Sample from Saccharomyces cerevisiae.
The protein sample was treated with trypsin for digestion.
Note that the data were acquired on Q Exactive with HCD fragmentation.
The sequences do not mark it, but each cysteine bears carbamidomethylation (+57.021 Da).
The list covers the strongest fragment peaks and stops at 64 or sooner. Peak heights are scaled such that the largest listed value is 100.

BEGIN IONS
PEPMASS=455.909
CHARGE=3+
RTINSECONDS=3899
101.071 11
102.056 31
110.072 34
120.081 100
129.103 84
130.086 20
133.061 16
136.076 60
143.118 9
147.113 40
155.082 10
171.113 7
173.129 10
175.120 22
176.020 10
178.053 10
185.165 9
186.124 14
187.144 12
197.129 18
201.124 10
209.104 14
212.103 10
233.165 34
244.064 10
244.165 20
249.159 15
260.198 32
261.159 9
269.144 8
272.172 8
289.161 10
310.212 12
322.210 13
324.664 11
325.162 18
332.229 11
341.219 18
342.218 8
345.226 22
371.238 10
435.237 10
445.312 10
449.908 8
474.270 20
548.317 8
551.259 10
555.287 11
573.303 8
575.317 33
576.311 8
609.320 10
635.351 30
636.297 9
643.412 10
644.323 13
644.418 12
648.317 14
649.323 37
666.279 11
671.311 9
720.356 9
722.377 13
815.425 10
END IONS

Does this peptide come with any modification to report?
No reportable modification.

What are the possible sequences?
KQQTSAFTEGIR
Estimated probability: 0.99

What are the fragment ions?
120.081 [immonium F]; 575.317 [y5]; 102.056 [immonium E]; 345.226 [y3]; 175.120 [y1]; 474.270 [y4]; 555.287 [y10++]; 101.071 [immonium Q]; 449.908 [parent-H2O+++]; 573.303 [b5]

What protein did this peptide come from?
BEM1-interacting protein 1 (BOI1, P38041), residues 755 to 766.

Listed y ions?
y1, y3, y4, y5 and y10.

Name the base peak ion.
The ion immonium F accounts for m/z 120.081: the immonium ion of phenylalanine.

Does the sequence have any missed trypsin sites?
1; cleavage was missed after K1.